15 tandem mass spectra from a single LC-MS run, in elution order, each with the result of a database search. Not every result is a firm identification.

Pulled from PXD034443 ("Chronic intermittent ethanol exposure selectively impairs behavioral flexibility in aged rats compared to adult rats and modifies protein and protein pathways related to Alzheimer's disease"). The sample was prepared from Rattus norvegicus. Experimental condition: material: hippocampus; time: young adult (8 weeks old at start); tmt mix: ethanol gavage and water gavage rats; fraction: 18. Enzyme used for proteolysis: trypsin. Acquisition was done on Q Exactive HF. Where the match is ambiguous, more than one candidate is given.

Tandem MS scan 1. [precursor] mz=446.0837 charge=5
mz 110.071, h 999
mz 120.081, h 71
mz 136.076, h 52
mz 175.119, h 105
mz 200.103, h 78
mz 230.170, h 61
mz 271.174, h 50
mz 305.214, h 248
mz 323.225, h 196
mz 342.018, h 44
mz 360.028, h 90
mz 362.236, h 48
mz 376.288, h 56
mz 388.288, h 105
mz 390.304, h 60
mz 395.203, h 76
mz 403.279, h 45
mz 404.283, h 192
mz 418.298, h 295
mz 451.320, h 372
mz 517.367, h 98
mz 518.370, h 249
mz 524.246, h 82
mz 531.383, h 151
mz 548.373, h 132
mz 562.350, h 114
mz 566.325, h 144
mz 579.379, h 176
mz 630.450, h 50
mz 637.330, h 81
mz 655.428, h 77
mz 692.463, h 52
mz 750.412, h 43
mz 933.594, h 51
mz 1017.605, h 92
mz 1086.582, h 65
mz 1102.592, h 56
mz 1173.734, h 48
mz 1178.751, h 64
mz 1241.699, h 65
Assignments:
mz,ion
110.071,imm. H
305.214,whole tag
390.304,a1
418.298,b1
451.320,y1
531.383,b2
548.373,y2
630.450,b3
Putative peptide: [+304.2071]-IIVHGHGLDK[+304.2071]PK[+304.2071]
Reliability: 0.90
Could also be: none in contention

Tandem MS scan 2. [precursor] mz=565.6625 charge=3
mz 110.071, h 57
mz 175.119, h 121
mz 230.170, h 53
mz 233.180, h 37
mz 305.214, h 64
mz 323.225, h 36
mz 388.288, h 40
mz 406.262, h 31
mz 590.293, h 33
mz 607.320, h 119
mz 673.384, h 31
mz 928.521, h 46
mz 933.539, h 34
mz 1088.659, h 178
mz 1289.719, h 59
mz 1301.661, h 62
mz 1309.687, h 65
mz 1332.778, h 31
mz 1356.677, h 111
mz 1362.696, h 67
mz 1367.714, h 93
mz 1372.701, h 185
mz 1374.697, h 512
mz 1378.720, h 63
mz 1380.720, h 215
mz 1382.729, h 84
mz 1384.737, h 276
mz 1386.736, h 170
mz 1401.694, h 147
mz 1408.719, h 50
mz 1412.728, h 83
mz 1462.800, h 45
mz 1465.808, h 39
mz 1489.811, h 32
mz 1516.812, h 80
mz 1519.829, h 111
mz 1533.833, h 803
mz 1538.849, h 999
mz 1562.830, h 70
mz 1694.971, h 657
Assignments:
mz,ion
175.119,y1
305.214,whole tag
406.262,b1
590.293,y5-NH3
607.320,y5
1088.659,b4
1289.719,y8
1332.778,b6
1694.971,p
Putative peptide: [+304.2071]-TSYK[+304.2071]PFSTR
Reliability: 0.90
Could also be: none in contention

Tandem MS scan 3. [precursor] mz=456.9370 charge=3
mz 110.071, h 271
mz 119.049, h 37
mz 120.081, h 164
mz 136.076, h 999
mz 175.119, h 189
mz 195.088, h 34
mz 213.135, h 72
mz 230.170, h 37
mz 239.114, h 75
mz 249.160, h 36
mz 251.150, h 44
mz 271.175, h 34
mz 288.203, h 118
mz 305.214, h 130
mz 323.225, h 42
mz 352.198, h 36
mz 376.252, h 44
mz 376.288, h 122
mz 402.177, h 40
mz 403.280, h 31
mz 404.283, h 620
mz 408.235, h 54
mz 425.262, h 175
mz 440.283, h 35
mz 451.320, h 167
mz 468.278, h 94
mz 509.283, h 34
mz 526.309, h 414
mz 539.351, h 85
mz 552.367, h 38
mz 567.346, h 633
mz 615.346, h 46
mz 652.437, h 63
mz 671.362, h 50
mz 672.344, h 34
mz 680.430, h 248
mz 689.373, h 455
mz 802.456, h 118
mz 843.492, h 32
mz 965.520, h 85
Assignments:
mz,ion
110.071,imm. H
136.076,imm. Y
175.119,y1
213.135,y3²⁺
239.114,int TH
251.150,int HL
271.175,y2-NH3
288.203,y2
305.214,whole tag
352.198,int THL
376.288,a1
402.177,int YTH
404.283,b1
408.235,y3-NH3
425.262,y3
509.283,y4-NH3
526.309,y4
539.351,a2
567.346,b2
652.437,a3
671.362,y5-H2O
672.344,y5-NH3
680.430,b3
689.373,y5
802.456,y6
843.492,b4
965.520,y7
Putative peptide: [+304.2071]-VYLYTHLR
Reliability: 0.99
Could also be: none in contention

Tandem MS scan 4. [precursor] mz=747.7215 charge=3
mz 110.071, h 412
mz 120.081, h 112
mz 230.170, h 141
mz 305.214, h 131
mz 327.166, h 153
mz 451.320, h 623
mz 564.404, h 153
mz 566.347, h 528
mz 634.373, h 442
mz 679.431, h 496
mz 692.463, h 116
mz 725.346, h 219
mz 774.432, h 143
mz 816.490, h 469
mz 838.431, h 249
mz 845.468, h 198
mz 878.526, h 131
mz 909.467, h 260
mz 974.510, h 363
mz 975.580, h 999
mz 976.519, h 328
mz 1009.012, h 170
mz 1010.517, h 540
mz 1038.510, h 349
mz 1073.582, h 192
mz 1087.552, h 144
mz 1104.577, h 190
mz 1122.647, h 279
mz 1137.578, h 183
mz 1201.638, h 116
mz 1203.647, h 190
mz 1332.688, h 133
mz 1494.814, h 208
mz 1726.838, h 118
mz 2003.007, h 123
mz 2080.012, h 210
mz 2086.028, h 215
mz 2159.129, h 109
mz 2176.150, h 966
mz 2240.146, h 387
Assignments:
mz,ion
110.071,imm. H
305.214,whole tag
451.320,y1
566.347,y2
679.431,y3
725.346,b4
774.432,b5-CH4SO
816.490,y4
838.431,b5
845.468,b6-CH4SO
909.467,b6
974.510,b7-CH4SO
976.519,y5
1010.517,a7
1038.510,b7
1073.582,b8-CH4SO
1087.552,y6-NH3
1104.577,y6
1137.578,b8
1201.638,b9-CH4SO
1203.647,y7
1332.688,y8
1726.838,b13-CH4SO
Putative peptide: [+304.2071]-GEM[+15.9949]SLAEVQC[+57.0215]HLDK[+304.2071]
Reliability: 0.99
Could also be: none in contention

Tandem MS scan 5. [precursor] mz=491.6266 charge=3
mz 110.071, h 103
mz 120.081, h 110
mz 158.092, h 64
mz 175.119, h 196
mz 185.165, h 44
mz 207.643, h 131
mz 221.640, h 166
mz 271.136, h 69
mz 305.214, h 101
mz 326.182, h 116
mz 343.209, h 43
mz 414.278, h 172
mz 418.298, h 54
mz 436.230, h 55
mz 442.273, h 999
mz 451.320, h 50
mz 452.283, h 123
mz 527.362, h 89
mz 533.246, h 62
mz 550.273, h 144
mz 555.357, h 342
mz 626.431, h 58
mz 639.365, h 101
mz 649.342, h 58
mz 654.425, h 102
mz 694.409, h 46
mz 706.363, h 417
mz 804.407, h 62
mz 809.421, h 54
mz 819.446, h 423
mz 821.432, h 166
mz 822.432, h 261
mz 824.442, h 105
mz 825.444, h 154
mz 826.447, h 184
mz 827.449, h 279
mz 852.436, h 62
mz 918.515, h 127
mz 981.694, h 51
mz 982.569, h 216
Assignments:
mz,ion
110.071,imm. H
120.081,imm. F
158.092,y1-NH3
175.119,y1
221.640,b1²⁺
305.214,whole tag
414.278,a1
436.230,y4
442.273,b1
527.362,a2
533.246,y5-NH3
550.273,y5
555.357,b2
626.431,a3
649.342,y6
654.425,b3
706.363,y7
819.446,y8
918.515,y9
Putative peptide: [+304.2071]-HIVLGVNFGGR
Reliability: 0.99
Could also be: none in contention

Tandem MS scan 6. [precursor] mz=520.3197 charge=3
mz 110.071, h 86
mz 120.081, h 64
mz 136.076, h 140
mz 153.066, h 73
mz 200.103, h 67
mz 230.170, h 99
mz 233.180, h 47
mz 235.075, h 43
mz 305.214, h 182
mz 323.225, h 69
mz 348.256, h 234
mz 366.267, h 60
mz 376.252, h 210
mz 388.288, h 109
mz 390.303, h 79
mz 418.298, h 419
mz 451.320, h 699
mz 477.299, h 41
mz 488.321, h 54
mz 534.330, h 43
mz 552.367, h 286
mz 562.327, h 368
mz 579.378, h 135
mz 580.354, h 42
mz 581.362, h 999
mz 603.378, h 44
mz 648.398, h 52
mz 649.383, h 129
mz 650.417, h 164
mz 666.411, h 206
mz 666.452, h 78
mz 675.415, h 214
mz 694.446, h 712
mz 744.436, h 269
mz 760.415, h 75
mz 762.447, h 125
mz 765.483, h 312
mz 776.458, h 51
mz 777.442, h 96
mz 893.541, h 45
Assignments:
mz,ion
136.076,imm. Y
200.103,int AQ
305.214,whole tag
390.303,a1
418.298,b1
451.320,y1
552.367,y2
562.327,y7-H2O²⁺
581.362,b2
648.398,y3-H2O
649.383,y3-NH3
666.411,y3
666.452,a3
694.446,b3
765.483,b4
776.458,y4-H2O
777.442,y4-NH3
893.541,b5
Putative peptide: [+304.2071]-LYLAQNTK[+304.2071]
Reliability: 0.99
Could also be: none in contention

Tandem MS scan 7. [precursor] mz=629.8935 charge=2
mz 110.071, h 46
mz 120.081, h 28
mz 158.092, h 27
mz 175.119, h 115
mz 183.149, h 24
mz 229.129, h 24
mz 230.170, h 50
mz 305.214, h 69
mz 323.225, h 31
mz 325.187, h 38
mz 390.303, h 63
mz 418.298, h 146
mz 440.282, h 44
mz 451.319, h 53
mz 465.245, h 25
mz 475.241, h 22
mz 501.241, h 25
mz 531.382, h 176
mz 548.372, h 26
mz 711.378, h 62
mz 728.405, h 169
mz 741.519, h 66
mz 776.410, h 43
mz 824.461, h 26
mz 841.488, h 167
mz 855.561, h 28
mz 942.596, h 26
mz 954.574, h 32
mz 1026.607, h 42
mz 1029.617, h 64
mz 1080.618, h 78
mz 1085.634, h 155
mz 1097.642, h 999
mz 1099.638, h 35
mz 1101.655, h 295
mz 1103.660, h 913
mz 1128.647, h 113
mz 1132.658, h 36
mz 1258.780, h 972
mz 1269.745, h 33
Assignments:
mz,ion
158.092,y1-NH3
175.119,y1
229.129,y2-NH3
305.214,whole tag
325.187,int PLN
390.303,a1
418.298,b1
501.241,y5-NH3
531.382,b2
711.378,y7-NH3
728.405,y7
741.519,b4
824.461,y8-NH3
841.488,y8
855.561,b5
942.596,b6
1258.780,p
Putative peptide: [+304.2071]-ILPLNSAAR
Reliability: 0.99
Could also be: none in contention

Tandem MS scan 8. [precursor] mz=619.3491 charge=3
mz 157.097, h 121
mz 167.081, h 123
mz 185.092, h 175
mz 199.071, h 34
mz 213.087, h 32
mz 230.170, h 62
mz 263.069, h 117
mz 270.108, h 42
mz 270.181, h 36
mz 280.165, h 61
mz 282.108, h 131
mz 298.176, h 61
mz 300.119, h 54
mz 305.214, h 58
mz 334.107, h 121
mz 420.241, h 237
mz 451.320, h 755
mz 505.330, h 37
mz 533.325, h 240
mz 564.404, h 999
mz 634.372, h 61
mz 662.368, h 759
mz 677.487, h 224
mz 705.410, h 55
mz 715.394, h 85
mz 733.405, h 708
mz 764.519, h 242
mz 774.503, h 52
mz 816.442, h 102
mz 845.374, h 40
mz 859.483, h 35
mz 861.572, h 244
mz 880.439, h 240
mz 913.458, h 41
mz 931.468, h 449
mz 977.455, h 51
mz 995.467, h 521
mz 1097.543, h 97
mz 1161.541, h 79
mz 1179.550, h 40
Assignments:
mz,ion
157.097,int PS-CO
167.081,int PS-H2O
185.092,int PS
213.087,int DP
263.069,int M[+15.9949]D
280.165,int PSI-H2O
282.108,int DPS-H2O
298.176,int PSI
300.119,int DPS
305.214,whole tag
334.107,int AM[+15.9949]D
420.241,b1
451.320,y1
505.330,a2
533.325,b2
564.404,y2
634.372,a3
662.368,b3
677.487,y3
705.410,a4
715.394,b4-H2O
733.405,b4
764.519,y4
816.442,b5-CH4SO
861.572,y5
880.439,b5
931.468,b6-CH4SO
977.455,b6-H2O
995.467,b6
1161.541,b8-H2O
1179.550,b8
Putative peptide: [+304.2071]-DIEAM[+15.9949]DPSILK[+304.2071]
Reliability: 0.99
Could also be: none in contention

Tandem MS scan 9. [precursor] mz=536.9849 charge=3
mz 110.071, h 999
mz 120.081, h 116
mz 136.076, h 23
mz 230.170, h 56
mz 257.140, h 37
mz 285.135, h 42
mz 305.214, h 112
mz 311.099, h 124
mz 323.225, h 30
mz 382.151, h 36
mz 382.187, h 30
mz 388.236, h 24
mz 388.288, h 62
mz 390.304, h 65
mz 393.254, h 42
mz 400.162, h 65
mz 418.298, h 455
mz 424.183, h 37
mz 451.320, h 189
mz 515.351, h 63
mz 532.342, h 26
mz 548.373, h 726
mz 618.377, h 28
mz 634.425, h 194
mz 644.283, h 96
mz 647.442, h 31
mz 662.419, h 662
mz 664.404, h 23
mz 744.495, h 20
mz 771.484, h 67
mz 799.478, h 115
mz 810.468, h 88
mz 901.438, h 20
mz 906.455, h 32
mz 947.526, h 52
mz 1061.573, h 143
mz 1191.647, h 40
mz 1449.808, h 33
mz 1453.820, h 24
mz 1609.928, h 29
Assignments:
mz,ion
110.071,imm. H
120.081,imm. F
257.140,int FH-CO
285.135,int FH
305.214,whole tag
382.187,int PFH
390.304,a1
400.162,int HFD
418.298,b1
451.320,y1
515.351,b2
548.373,y2
634.425,a3
644.283,int PFHFD
662.419,b3
771.484,a4
799.478,b4
810.468,y4
947.526,y5
1061.573,b6
1191.647,y7
Putative peptide: [+304.2071]-LPFHFDPK[+304.2071]
Reliability: 0.99
Could also be: none in contention

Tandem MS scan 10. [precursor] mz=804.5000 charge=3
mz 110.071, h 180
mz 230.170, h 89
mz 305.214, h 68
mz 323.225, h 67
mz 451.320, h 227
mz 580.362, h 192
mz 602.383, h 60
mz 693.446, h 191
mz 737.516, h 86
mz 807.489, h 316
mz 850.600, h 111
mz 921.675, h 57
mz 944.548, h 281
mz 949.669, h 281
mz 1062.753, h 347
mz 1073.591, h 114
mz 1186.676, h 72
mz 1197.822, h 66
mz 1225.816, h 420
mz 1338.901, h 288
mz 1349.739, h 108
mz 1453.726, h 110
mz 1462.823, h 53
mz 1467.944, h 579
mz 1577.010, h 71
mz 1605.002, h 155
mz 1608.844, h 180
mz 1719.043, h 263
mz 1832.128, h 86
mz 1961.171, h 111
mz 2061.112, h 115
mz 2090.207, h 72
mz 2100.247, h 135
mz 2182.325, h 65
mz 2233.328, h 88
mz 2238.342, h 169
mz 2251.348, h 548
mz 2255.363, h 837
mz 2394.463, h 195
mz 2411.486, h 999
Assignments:
mz,ion
110.071,imm. H
305.214,whole tag
451.320,y1
580.362,y2
693.446,y3
737.516,b1
807.489,y4
850.600,b2
921.675,a3
944.548,y5
949.669,b3
1062.753,b4
1073.591,y6
1186.676,y7
1197.822,a5
1225.816,b5
1338.901,b6
1349.739,y8
1462.823,y9
1467.944,b7
1577.010,a8
1605.002,b8
1719.043,b9
1832.128,b10
1961.171,b11
2411.486,p
Putative peptide: [+304.2071]-K[+304.2071]LVIYLEHNLEK[+304.2071]
Reliability: 0.99
Could also be: none in contention

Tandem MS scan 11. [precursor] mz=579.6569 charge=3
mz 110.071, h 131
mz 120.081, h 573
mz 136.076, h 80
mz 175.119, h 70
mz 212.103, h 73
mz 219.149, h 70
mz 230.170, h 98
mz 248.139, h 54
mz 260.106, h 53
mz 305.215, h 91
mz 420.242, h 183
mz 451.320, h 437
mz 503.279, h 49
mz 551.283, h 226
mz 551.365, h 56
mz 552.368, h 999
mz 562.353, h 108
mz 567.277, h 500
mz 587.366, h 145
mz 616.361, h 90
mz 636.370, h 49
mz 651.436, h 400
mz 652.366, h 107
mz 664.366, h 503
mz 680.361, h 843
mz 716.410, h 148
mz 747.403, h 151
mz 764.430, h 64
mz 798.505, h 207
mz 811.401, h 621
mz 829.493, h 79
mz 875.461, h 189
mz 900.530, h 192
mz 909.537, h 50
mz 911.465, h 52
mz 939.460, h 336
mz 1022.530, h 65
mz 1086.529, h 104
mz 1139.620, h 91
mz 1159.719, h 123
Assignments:
mz,ion
120.081,imm. F
260.106,int MQ
305.215,whole tag
420.242,b1
451.320,y1
503.279,b2-CH4SO
552.368,y2
567.277,b2
616.361,b3-CH4SO
651.436,y3
652.366,a3
680.361,b3
747.403,b4-CH4SO
798.505,y4
811.401,b4
875.461,b5-CH4SO
909.537,y5-NH3
911.465,a5
939.460,b5
1022.530,b6-CH4SO
1086.529,b6
Putative peptide: [+304.2071]-DM[+15.9949]LMQFVTK[+304.2071]
Reliability: 0.75
Could also be: [+304.2071]-DMLM[+15.9949]QFVTK[+304.2071], 0.20
Localization is not certain.

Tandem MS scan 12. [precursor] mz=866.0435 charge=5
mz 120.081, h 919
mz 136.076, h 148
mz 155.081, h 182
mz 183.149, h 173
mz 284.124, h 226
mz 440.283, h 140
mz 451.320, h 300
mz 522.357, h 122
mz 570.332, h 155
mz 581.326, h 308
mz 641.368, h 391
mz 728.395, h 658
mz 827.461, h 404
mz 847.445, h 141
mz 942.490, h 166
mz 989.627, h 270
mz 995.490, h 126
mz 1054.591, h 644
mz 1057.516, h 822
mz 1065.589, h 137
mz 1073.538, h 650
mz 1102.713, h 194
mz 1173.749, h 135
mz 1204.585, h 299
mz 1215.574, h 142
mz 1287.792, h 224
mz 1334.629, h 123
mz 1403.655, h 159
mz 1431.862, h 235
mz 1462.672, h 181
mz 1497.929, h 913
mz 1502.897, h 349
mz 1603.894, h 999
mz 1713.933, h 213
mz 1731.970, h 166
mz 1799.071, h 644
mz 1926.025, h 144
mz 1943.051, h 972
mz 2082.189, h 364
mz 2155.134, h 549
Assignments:
mz,ion
120.081,imm. F
284.124,int PEG
581.326,b2
728.395,b3
827.461,b4
847.445,y8
942.490,b5
1057.516,b6
1073.538,y10
1204.585,b7
1462.672,b9
1713.933,y13-NH3
Putative peptide: [+304.2071]-EFFVDDFEELLEVQQPDPNQPK[+304.2071]PEGAQMLATR
Reliability: 0.90
Could also be: none in contention

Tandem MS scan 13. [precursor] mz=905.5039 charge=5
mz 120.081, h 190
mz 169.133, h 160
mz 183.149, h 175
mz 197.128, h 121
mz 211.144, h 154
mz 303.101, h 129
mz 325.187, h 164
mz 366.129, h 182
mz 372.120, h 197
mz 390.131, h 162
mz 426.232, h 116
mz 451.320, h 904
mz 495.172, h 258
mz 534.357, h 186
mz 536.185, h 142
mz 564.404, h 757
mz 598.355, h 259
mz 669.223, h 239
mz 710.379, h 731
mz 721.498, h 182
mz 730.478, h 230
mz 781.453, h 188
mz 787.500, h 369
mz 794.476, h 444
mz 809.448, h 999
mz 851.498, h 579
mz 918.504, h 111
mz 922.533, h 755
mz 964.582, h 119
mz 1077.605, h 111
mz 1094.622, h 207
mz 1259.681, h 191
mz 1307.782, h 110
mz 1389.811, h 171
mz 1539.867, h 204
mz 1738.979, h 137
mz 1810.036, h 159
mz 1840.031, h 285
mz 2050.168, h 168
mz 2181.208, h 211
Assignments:
mz,ion
120.081,imm. F
169.133,int PV-CO
183.149,int IP-CO
197.128,int PV
211.144,int IP
325.187,int PLN
426.232,int PLNT
451.320,y1
534.357,y2-CH4SO
598.355,y2
710.379,b4
730.478,y4-CH4SO
781.453,a5
787.500,y5-CH4SO
794.476,y4
809.448,b5
851.498,y5
922.533,b6
964.582,y6
1389.811,y10
1738.979,b14
1840.031,b15
2050.168,b17
2181.208,b18
Putative peptide: [+304.2071]-NSFGVIPSTPLAIHTPLMPNQSIDVSLPLNTLGPVM[+15.9949]K[+304.2071]
Reliability: 0.90
Could also be: none in contention

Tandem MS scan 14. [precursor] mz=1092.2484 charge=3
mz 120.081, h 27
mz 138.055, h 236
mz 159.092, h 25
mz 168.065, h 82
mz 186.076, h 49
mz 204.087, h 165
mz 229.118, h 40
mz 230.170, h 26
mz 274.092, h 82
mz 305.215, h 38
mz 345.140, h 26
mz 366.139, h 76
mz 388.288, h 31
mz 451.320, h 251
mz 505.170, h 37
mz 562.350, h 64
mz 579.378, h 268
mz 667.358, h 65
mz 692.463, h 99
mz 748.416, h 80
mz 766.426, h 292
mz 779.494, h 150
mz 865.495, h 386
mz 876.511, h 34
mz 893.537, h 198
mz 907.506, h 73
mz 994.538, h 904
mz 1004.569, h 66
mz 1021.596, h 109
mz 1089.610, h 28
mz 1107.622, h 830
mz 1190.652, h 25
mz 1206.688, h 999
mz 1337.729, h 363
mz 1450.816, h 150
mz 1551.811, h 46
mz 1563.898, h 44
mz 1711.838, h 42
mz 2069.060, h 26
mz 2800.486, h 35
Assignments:
mz,ion
159.092,imm. W
229.118,int VE
305.215,whole tag
345.140,int SQE
451.320,y1
505.170,int C[+57.0215]SQE
562.350,y2-NH3
579.378,y2
667.358,b4
692.463,y3
748.416,b5-H2O
766.426,b5
779.494,y4
865.495,b6
876.511,y5-NH3
893.537,y5
994.538,b7
1004.569,y6-NH3
1021.596,y6
1089.610,b8-H2O
1107.622,b8
1190.652,y7-NH3
1206.688,b9
1337.729,b10
1450.816,b11
1551.811,y10
1563.898,b12
1711.838,y11
2069.060,y14
Putative peptide: [+304.2071]-SSTSVVELVMLLC[+57.0215]SQEWQNSIQK[+304.2071]
Reliability: 0.99
Could also be: none in contention

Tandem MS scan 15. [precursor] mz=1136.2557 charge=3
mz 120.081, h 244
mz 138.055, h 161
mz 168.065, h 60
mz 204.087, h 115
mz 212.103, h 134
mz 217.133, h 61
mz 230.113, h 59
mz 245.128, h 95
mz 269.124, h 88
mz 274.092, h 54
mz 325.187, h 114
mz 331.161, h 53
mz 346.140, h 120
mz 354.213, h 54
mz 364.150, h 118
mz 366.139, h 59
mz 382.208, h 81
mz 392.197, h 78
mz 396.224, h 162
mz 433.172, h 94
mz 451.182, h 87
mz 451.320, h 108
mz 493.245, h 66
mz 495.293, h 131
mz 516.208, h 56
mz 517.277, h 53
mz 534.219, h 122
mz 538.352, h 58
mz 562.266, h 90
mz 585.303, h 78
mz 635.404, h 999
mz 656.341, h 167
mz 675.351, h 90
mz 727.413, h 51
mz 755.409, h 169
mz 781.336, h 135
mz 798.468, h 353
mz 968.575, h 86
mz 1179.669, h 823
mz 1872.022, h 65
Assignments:
mz,ion
120.081,imm. F
212.103,int PN
217.133,int PF-CO
230.113,int TQ
245.128,int PF
269.124,int PNG
325.187,int PNL
331.161,int TQT
346.140,b3-H2O
364.150,b3
382.208,int IPNG
392.197,int PFF
396.224,int PNLA
433.172,b4-H2O
451.182,b4
451.320,y1
493.245,int PFFT
495.293,int PNLAV
534.219,b5-H2O
538.352,y2
585.303,int PYPNL
635.404,y3
656.341,int PYPNLA
781.336,b7
798.468,y4
968.575,y6
1179.669,y8
1872.022,y14
Putative peptide: [+42.0106]-SSFSTQTPYPNLAVPFFTSIPNGLYPSK[+304.2071]
Reliability: 0.90
Could also be: none in contention